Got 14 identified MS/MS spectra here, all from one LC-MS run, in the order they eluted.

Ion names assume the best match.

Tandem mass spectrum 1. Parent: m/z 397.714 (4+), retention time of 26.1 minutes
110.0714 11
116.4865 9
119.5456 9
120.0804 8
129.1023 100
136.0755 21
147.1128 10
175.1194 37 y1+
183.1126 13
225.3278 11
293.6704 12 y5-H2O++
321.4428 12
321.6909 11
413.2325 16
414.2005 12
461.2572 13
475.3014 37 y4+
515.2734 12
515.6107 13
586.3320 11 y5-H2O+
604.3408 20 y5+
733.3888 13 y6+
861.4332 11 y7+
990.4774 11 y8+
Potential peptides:
* LNELKEQEETAKR 99%
Elemental formula: C66H114N20O25
Monoisotopic mass: 1586.8264 Da
Cleavages seen: 6 of 12
Precursor neutral mass: 1586.827 Da
Order not shown by the fragments: L1-K5, T10-K12

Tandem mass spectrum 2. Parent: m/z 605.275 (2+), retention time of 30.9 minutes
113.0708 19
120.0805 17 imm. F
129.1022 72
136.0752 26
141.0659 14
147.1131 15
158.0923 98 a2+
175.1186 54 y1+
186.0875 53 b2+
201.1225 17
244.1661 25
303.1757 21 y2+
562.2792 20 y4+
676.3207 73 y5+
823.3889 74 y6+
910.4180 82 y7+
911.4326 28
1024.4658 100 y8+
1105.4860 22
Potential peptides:
* NANSFNC[Carbamidomethyl]VQR 99%
Elemental formula: C48H76N18O17S
Monoisotopic mass: 1208.5357 Da
Cleavages seen: 7 of 9
Precursor neutral mass: 1208.535 Da
Order not shown by the fragments: N1-A2, C7-V8

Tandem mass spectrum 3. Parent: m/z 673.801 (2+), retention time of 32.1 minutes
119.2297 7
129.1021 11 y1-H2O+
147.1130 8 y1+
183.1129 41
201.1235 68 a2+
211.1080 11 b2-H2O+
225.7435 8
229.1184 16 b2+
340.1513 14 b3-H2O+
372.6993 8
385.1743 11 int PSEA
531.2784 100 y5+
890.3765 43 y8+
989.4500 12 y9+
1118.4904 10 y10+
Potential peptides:
* EVEVDEDPSEAK 90%
Elemental formula: C55H87N13O26
Monoisotopic mass: 1345.5885 Da
Cleavages seen: 5 of 11
Precursor neutral mass: 1345.587 Da
Order not shown by the fragments: E1-V2, D5-D7, P8-A11

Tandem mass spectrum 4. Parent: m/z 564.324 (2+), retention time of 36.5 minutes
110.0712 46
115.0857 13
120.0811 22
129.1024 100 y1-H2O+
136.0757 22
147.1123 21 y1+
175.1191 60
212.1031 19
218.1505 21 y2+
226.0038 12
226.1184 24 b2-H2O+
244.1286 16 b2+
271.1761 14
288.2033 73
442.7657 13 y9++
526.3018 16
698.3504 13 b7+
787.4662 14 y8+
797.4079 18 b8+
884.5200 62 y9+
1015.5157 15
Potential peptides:
* KDPNVSGVLAK 99%
Elemental formula: C49H86N14O16
Monoisotopic mass: 1126.6346 Da
Cleavages seen: 6 of 10
Precursor neutral mass: 1126.633 Da
Order not shown by the fragments: K1-D2, N4-G7

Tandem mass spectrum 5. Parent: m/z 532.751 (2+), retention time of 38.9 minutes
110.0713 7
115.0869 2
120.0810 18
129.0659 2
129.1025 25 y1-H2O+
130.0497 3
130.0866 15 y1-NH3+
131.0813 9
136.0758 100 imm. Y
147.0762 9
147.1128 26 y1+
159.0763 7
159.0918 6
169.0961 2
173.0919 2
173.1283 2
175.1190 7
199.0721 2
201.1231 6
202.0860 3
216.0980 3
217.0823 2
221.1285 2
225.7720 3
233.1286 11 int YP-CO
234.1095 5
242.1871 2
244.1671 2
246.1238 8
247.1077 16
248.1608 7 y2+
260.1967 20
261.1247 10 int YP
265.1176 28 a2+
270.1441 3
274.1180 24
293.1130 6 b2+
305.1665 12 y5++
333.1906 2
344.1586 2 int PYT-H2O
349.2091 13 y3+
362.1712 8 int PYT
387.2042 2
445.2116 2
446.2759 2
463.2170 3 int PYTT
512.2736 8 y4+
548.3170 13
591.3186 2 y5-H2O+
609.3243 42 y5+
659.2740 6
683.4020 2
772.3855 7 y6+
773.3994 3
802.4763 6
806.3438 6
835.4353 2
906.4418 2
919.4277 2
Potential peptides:
* EYYPYTTK 99%
Elemental formula: C51H69N9O16
Monoisotopic mass: 1063.4862 Da
Cleavages seen: 6 of 7
Precursor neutral mass: 1063.487 Da
Order not shown by the fragments: E1-Y2

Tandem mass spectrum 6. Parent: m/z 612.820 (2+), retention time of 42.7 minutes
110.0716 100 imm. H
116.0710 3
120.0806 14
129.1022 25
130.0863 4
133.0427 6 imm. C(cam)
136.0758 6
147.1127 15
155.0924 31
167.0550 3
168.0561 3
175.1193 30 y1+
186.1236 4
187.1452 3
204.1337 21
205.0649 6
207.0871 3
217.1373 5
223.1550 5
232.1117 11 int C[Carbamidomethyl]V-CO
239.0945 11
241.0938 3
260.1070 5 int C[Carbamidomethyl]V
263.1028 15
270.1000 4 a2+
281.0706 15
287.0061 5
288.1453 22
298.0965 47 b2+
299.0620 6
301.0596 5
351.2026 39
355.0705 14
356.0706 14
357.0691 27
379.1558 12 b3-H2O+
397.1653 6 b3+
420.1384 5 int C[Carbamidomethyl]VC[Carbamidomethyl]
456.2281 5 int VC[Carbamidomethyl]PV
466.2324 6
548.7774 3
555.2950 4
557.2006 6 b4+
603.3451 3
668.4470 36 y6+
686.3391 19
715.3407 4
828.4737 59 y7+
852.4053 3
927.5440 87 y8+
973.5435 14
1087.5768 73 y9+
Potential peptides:
* HC[Carbamidomethyl]VC[Carbamidomethyl]PVVVVR 99%
Elemental formula: C52H89N17O13S2
Monoisotopic mass: 1223.6267 Da
Cleavages seen: 5 of 9
Precursor neutral mass: 1223.625 Da
Order not shown by the fragments: P5-V9

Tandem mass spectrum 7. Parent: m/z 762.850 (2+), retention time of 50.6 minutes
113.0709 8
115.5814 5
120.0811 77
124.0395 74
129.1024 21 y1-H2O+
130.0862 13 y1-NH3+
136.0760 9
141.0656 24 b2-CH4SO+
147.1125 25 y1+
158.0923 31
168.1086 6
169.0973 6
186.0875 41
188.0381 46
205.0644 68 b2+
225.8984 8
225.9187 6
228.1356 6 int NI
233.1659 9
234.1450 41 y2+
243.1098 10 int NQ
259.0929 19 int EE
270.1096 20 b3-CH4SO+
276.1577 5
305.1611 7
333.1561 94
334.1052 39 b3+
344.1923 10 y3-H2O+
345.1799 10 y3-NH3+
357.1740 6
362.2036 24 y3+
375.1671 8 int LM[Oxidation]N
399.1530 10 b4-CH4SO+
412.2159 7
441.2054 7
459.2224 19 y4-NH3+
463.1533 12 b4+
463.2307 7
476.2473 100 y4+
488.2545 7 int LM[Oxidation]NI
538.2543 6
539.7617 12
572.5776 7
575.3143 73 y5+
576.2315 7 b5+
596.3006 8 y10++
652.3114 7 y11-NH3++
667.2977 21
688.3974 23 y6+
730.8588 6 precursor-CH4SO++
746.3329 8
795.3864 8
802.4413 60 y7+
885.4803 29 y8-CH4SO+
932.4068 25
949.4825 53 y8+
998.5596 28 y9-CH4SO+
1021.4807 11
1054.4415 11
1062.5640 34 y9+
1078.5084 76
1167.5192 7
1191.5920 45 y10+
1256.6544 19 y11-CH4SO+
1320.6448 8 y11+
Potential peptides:
* GM[Oxidation]EELM[Oxidation]NIVNQSK 90%
Elemental formula: C61H105N17O24S2
Monoisotopic mass: 1523.6960 Da
Cleavages seen: 11 of 12
Precursor neutral mass: 1523.685 Da
Order not shown by the fragments: G1-M2
Likely also present: NAFIGPEKEDFEK/2 at m/z 762.37, with 186.0875 is b2+, 276.1577 is y2+, 333.1561 is b3+, 538.2543 is y4+, 667.2977 is y5+, 795.3864 is y6+, 1021.4807 is y8+, 1078.5084 is y9+

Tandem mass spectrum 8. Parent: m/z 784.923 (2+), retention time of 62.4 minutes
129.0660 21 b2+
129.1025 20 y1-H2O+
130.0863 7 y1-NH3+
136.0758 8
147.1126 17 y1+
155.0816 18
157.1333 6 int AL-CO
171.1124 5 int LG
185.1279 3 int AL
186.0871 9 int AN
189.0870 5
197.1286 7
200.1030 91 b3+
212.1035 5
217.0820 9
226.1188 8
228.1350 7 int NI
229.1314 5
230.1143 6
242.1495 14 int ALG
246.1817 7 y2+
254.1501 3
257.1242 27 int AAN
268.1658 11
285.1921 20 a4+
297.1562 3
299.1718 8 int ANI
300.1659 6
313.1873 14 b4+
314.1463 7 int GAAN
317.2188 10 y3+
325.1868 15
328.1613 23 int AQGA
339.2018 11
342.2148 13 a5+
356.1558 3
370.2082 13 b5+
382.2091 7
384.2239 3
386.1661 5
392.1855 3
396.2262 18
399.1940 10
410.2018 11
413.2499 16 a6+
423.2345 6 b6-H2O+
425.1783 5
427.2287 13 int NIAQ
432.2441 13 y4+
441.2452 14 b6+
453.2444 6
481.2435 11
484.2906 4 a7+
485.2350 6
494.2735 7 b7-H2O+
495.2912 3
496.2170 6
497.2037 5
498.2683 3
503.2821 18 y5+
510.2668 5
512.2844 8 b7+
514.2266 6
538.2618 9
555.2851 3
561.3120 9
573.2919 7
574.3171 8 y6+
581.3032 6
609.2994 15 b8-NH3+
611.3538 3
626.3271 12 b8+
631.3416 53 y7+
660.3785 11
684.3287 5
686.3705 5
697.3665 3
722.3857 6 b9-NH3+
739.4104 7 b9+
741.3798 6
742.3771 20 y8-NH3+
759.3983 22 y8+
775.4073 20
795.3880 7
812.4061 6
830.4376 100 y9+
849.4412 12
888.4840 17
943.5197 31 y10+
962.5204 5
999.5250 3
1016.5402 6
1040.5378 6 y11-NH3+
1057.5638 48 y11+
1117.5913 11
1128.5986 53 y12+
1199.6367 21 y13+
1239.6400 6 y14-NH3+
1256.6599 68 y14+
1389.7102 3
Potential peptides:
* GAALGAANIAQGAADAVK 99%
Elemental formula: C66H113N21O23
Monoisotopic mass: 1567.8318 Da
Cleavages seen: 16 of 17
Precursor neutral mass: 1567.831 Da
Order not shown by the fragments: G1-A2
Likely also present: SELKDLYINSATQIDVSGNRK/3 at m/z 784.41, with 217.0820 is b2+, 561.3120 is y5+, 573.2919 is b5+, 660.3785 is y6+, 686.3705 is b6+, 775.4073 is y7+, 849.4412 is b7+, 888.4840 is y8+, 962.5204 is b8+, 1117.5913 is y10+, 1389.7102 is y13+

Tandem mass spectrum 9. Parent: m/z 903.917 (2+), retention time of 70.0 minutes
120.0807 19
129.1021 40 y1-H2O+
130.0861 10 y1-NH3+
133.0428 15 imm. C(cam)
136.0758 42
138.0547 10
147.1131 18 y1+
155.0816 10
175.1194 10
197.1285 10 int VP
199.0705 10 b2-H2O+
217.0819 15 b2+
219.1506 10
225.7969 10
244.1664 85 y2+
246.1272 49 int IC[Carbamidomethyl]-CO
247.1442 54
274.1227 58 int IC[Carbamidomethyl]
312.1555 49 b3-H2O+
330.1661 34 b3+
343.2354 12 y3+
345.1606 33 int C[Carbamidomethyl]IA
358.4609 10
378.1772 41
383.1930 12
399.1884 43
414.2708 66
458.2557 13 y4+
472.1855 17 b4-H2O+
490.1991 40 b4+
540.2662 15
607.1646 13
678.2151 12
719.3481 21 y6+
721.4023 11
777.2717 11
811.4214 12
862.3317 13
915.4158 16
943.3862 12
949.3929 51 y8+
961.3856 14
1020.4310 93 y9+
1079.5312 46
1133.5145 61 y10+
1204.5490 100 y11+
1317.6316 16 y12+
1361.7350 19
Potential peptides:
* DTIC[Carbamidomethyl]IALADDTC[Carbamidomethyl]DVPK 99%
Elemental formula: C74H123N19O29S2
Monoisotopic mass: 1805.8176 Da
Cleavages seen: 12 of 15
Precursor neutral mass: 1805.819 Da
Order not shown by the fragments: D1-T2, T11-C12

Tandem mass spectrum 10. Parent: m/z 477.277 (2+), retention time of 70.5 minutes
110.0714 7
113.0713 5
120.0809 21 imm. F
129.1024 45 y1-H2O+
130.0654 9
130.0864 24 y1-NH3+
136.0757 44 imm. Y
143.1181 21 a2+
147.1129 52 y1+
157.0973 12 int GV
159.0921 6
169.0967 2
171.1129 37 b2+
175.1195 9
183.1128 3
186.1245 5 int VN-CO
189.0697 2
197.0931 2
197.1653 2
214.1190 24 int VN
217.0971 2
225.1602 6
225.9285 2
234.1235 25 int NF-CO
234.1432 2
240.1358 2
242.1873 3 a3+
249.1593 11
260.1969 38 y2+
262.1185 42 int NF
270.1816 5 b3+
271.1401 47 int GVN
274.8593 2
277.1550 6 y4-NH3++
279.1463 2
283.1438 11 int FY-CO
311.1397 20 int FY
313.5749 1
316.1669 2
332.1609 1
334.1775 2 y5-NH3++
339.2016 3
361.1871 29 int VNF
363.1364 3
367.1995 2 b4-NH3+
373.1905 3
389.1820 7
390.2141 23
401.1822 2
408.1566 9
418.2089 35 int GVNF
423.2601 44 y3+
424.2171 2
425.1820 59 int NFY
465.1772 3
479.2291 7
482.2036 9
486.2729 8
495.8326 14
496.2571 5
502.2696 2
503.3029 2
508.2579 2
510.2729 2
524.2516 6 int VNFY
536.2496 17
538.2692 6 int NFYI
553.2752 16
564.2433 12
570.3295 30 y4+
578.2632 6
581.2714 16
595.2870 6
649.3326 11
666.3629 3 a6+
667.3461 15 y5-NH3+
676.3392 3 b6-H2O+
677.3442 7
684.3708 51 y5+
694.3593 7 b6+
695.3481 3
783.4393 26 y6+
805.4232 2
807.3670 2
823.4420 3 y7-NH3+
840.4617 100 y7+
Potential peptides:
* LGVNFYIK 99%
Elemental formula: C47H72N10O11
Monoisotopic mass: 952.5382 Da
Cleavages seen: 7 of 7
Precursor neutral mass: 952.539 Da
Order not shown by the fragments: none

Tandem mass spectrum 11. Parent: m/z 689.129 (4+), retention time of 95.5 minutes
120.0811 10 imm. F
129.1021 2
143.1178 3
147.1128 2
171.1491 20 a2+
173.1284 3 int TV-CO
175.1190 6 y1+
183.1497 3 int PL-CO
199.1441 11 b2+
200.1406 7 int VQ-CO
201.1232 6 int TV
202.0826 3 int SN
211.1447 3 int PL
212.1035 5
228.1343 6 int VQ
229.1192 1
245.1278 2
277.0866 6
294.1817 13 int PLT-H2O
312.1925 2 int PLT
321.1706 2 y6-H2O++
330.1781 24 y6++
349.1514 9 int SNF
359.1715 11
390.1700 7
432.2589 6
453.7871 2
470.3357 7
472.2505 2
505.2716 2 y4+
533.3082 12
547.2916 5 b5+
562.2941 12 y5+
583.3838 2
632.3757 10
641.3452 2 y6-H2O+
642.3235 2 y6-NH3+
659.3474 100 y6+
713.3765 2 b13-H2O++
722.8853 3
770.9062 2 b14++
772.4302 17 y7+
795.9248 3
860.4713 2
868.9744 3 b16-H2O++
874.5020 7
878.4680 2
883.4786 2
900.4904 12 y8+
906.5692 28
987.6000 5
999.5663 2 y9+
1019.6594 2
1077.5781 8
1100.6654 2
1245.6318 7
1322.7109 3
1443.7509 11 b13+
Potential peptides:
* VVSNFIAQAIRDEPLTVQLPGTQTR 90%
Elemental formula: C121H201N35O38
Monoisotopic mass: 2752.4872 Da
Cleavages seen: 11 of 24
Precursor neutral mass: 2752.487 Da
Order not shown by the fragments: S3-F5, I6-E13, L15-T16, T22-T24

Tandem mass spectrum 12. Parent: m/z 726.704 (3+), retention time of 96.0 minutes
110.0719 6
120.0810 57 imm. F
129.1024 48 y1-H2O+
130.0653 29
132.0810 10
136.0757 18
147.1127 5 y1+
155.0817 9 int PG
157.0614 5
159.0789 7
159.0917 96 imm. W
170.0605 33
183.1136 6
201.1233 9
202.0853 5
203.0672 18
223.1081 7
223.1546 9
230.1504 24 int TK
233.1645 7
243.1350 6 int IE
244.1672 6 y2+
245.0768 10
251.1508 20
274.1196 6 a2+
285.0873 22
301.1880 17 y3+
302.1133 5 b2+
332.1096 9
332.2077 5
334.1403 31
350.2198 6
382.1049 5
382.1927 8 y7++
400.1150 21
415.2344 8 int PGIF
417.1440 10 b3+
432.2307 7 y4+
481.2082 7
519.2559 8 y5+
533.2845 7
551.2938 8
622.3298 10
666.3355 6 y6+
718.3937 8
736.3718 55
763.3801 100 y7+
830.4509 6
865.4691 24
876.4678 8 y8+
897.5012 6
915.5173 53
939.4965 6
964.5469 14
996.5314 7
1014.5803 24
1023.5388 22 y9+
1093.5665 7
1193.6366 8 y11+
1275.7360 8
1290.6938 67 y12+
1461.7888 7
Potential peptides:
* WDDIETKPGIFLPFSMGPK 99%
Elemental formula: C103H152N22O28S
Monoisotopic mass: 2177.0867 Da
Cleavages seen: 13 of 18
Precursor neutral mass: 2177.090 Da
Order not shown by the fragments: W1-D2, I4-K7, G9-I10
Likely also present: HLVGGSANISDEIFGEFIVPEKAETLK/4 at m/z 725.88, with 251.1508 is b2+, 350.2198 is b3+, 551.2938 is b6+, 622.3298 is b7+, 736.3718 is b8+, 915.5173 is y8+, 1014.5803 is y9+

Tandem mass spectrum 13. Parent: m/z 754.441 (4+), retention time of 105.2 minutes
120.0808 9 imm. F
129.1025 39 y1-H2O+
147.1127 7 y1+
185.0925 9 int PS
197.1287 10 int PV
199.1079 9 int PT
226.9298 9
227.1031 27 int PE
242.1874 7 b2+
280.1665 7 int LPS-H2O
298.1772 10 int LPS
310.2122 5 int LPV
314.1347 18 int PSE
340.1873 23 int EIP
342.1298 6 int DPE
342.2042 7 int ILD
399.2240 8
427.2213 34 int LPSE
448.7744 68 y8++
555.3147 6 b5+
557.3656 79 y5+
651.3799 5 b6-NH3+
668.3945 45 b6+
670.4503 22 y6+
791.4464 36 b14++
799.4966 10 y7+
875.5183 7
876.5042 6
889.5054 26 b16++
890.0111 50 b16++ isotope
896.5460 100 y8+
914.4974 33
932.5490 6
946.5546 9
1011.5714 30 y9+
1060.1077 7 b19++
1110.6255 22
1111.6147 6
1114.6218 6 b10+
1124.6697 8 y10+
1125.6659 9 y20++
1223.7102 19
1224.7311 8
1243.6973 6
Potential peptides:
* KLPSEIPTFTKPELPVILDPEIPSILK 99%
Elemental formula: C143H236N30O40
Monoisotopic mass: 3013.7355 Da
Cleavages seen: 14 of 26
Precursor neutral mass: 3013.735 Da
Order not shown by the fragments: K1-L2, P3-E5, T8-T10, K11-L14, P15-V16, P23-L26

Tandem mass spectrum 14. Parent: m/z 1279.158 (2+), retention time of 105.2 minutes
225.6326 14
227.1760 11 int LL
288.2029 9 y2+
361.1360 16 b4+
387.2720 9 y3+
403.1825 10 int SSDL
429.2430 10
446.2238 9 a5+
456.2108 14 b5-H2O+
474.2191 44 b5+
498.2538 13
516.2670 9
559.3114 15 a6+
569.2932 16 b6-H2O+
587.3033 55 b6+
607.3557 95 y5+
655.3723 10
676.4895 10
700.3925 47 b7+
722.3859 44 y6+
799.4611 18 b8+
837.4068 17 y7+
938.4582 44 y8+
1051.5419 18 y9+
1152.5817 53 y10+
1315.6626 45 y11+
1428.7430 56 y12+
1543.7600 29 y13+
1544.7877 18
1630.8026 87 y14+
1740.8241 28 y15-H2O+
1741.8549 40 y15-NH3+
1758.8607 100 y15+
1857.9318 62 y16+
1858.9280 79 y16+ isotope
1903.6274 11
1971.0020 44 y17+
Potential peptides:
* ASSDLLLVQSDLYTLTDDGYVIR 99%
Elemental formula: C113H181N27O40
Monoisotopic mass: 2556.2959 Da
Cleavages seen: 17 of 22
Precursor neutral mass: 2556.301 Da
Order not shown by the fragments: A1-D4, G19-Y20, I22-R23

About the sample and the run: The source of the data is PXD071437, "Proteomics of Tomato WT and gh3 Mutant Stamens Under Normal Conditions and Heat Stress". The specimen is from Solanum lycopersicum. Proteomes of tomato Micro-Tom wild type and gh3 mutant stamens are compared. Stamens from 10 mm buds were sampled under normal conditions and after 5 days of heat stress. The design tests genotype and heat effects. Recorded for this sample: strain: Micro-Tom; material: stamens from 10 mm floral buds. For digestion, trypsin was used. These spectra were measured on Q Exactive.